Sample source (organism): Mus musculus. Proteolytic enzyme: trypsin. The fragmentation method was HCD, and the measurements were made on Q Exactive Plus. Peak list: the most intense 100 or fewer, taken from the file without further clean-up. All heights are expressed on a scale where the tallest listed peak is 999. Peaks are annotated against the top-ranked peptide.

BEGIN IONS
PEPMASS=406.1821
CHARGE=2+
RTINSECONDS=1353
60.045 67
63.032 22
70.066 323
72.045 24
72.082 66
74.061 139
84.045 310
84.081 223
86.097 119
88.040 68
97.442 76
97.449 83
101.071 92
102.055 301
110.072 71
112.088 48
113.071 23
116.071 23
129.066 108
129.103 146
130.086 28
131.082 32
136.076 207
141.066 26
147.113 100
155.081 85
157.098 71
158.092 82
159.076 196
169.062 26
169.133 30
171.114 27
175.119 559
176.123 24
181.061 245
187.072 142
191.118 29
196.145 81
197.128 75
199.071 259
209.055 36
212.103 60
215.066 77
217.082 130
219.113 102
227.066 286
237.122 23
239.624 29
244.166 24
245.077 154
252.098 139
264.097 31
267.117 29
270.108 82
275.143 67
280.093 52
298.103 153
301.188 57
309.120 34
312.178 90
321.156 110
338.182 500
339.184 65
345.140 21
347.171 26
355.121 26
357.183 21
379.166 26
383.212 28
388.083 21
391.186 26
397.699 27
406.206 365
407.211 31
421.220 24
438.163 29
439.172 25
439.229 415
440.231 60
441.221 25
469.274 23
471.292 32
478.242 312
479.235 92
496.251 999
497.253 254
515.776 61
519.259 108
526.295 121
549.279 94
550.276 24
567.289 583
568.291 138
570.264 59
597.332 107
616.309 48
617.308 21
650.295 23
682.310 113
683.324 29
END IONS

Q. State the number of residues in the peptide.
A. The peptide is 7 residues long.

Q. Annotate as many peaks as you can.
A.
mz,ion
74.06,imm T
84.05,imm E-H2O
88.04,imm D
101.07,internal AG-CO
102.06,a1
112.09,imm R-NH3
129.07,internal AG
131.08,internal GT-CO
136.08,imm Y
141.07,internal GT-H2O
158.09,y1-NH3
159.08,internal GT
175.12,y1
176.12,y1+i
187.07,internal DA
217.08,a2
227.07,b2-H2O
239.62,y4-H2O(2+)
245.08,b2
275.14,y5-H2O(2+)
298.10,b3-H2O
321.16,y2-NH3
338.18,y2
339.18,y2+i
345.14,internal DAGT
355.12,b4-H2O
421.22,y3-H2O
439.23,y3
440.23,y3+i
478.24,y4-H2O
496.25,y4
497.25,y4+i
549.28,y5-H2O
567.29,y5
568.29,y5+i
682.31,y6

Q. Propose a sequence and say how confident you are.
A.
- EDAGTYR | very high, 99%

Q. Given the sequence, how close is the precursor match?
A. Theoretical m/z = 406.1827, thus error = -1.4 ppm.

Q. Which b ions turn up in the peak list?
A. b2.

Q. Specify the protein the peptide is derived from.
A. Intercellular adhesion molecule 5 (Icam5, Q60625), residues 717 to 723.

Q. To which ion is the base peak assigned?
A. Peak m/z 496.251 -> y4: the last 4 residues (GTYR), charge 1+.